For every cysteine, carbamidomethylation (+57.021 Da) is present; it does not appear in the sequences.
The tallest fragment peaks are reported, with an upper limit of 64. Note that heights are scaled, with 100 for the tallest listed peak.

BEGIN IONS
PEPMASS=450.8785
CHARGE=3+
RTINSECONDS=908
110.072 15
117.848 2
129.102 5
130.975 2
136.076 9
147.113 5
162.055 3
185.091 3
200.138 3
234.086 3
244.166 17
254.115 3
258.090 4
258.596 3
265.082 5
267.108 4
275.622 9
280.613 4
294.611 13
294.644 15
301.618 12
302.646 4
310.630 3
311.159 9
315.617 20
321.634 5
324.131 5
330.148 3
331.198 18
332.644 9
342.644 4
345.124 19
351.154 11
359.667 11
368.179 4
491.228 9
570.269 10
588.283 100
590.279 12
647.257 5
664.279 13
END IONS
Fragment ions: 147.113 is y1+ +K, 244.166 is y2+ +P, 331.198 is y3+ +S, 491.228 is y4+ +C, 588.283 is y5+ +P, 294.644 is y5++, 570.269 is y10++, 275.622 is b5++, 664.279 is b6+ +N, 332.644 is b6++, 129.102 is y1-H2O+, 267.108 is b5-NH3++, 647.257 is b6-NH3+, 324.131 is b6-NH3++, 185.091 is int. PS, 258.090 is int. PC, 345.124 is int. PCS, 110.072 is imm. H
Candidate: NPSHNNVPCSPK (confidence 99%)
Formula: C55H87N19O19S
Bond coverage: 8 of 11
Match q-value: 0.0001

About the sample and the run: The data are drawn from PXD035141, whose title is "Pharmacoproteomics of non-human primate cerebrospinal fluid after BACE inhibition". Source organism: Macaca mulatta. Experimental condition: material: cerebrospinal fluid. Proteins were subjected to digestion with trypsin. The instrument was Q Exactive, and the fragmentation method was HCD.